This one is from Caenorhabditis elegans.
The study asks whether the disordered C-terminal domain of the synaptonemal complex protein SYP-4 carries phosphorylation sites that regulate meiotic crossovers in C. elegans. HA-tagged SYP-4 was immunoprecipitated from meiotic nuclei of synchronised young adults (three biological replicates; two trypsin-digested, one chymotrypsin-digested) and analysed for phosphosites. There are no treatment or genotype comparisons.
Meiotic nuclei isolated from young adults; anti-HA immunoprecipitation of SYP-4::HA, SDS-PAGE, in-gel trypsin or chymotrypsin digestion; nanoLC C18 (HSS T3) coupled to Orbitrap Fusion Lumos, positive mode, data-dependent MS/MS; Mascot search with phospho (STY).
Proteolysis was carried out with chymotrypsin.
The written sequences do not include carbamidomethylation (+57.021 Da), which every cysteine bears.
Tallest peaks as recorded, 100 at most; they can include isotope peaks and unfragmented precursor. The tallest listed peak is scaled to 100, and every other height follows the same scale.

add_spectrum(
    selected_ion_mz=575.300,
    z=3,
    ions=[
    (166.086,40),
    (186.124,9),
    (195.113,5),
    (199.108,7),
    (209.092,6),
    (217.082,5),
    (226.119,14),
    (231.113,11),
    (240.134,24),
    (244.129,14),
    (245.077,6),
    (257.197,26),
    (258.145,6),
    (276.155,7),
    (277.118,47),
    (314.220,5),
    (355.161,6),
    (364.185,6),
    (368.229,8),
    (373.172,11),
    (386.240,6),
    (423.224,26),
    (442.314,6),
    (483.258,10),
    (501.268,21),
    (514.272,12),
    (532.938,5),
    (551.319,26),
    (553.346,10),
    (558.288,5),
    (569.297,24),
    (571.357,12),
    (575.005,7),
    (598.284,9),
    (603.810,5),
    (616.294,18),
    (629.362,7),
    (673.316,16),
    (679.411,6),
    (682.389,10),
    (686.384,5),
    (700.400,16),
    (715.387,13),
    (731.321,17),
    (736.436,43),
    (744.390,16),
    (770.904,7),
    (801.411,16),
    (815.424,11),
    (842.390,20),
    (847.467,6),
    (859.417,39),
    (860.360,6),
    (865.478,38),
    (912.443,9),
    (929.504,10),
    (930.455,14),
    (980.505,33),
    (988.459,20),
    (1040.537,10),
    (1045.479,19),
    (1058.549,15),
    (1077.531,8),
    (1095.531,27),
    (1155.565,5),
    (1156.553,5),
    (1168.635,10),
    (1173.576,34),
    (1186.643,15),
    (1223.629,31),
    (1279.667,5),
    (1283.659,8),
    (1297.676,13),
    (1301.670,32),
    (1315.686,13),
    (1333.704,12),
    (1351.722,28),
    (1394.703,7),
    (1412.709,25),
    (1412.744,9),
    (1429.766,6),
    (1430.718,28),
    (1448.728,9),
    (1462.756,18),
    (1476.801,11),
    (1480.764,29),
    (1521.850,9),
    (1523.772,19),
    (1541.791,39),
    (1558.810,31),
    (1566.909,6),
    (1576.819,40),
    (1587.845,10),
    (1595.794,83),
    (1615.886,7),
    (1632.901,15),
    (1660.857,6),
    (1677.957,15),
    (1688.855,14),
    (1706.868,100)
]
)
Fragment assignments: 166.086 y1 +F; 423.224 y3 +KE; 551.319 y4 +K; 679.411 y5 +K; 736.436 y6 +G; 865.478 y7 +E; 980.505 y8 +D; 1095.531 y9 +D; 1223.629 y10 +K; 1351.722 y11 +K; 1480.764 y12 +E; 1595.794 y13 +D; 244.129 b2 +KD; 373.172 b3 +E; 501.268 b4 +K; 629.362 b5 +K; 744.390 b6 +D; 859.417 b7 +D; 988.459 b8 +E; 1045.479 b9 +G; 1173.576 b10 +K; 1301.670 b11 +K; 1429.766 b12 +K; 715.387 b12++; 1558.810 b13 +E; 277.118 y2-H2O; 847.467 y7-H2O; 1077.531 y9-H2O; 603.810 y10-NH3++; 1333.704 y11-H2O; 1462.756 y12-H2O; 226.119 b2-H2O; 355.161 b3-H2O; 483.258 b4-H2O; 364.185 b6-NH3++; 842.390 b7-NH3; 1155.565 b10-H2O; 1156.553 b10-NH3; 1283.659 b11-H2O; 1412.744 b12-NH3; 1541.791 b13-NH3; 770.904 b13-H2O++; 569.297 precursor-H2O+++; 186.124 int GK; 217.082 int DE-CO; 240.134 int EK-H2O; 245.077 int DE; 257.197 int KK; 258.145 int EK; 314.220 int GKK; 368.229 int EKK-H2O; 386.240 int EKK; 442.314 int GKKK
Interpretation: KDEKKDDEGKKKEF
Posterior probability: 0.99
Lower-ranked matches: n/a
Cleavages seen: 13 of 13 | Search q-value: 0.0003 | Order not shown by the fragments: none